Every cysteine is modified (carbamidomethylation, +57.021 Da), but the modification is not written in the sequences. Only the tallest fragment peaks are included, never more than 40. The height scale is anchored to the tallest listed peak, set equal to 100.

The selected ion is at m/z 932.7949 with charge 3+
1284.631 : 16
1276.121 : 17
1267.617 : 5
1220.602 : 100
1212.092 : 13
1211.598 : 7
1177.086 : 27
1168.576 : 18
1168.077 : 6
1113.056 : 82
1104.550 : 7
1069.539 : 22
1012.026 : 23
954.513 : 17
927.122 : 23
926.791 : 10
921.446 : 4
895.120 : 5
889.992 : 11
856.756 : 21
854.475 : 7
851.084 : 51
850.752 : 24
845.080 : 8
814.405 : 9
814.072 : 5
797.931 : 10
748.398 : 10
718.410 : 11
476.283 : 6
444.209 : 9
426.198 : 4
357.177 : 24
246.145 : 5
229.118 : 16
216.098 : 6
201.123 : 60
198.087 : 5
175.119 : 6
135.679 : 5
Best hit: DIQSQSDDEALVTKYRNDLESLTR
Confidence: very high, 99%
Formula: C116H190N34O46; Monoisotopic mass: 2795.3573 Da; Error: +2.0 ppm; Share of listed intensity explained: 85%; Bond coverage: 14 of 23; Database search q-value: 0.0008; Protein match: Mitotic chromosome and X-chromosome-associated protein mix-1 (mix-1, Q09591); Position in protein: 361-384; Species: Caenorhabditis elegans; Measured neutral mass: 2795.363 Da; Residues whose order the peaks leave open: D1-I2, T13-D18, L19-E20, S21-T23
Peak identities:
1284.631 : 16 y22^2
1276.121 : 17 y22-NH3^2
1267.617 : 5 unassigned
1220.602 : 100 y21^2
1212.092 : 13 y21-NH3^2
1211.598 : 7 y21-H2O^2
1177.086 : 27 y20^2
1168.576 : 18 y20-NH3^2
1168.077 : 6 y20-H2O^2
1113.056 : 82 y19^2
1104.550 : 7 y19-NH3^2
1069.539 : 22 y18^2
1012.026 : 23 y17^2
954.513 : 17 y16^2
927.122 : 23 prec-NH3^3
926.791 : 10 prec-H2O^3
921.446 : 4 unassigned
895.120 : 5 unassigned
889.992 : 11 y15^2
856.756 : 21 y22^3
854.475 : 7 y14^2
851.084 : 51 unassigned
850.752 : 24 unassigned
845.080 : 8 unassigned
814.405 : 9 y21^3+i
814.072 : 5 y21^3
797.931 : 10 y13^2
748.398 : 10 y12^2
718.410 : 11 y6
476.283 : 6 y4
444.209 : 9 b4
426.198 : 4 b4-H2O
357.177 : 24 b3
246.145 : 5 unassigned
229.118 : 16 b2
216.098 : 6 internal QS
201.123 : 60 a2
198.087 : 5 internal QS-H2O
175.119 : 6 y1
135.679 : 5 unassigned

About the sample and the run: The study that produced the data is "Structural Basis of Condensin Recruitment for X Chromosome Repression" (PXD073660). Taxon: Caenorhabditis elegans. Sample conditions: treatment: BS3 cross-linking; dose: 0.5 mM BS3; extract: in-gel trypsin digest of cross-linked bands. Proteins were digested with trypsin. What were the spectra measured on? Orbitrap Ascend.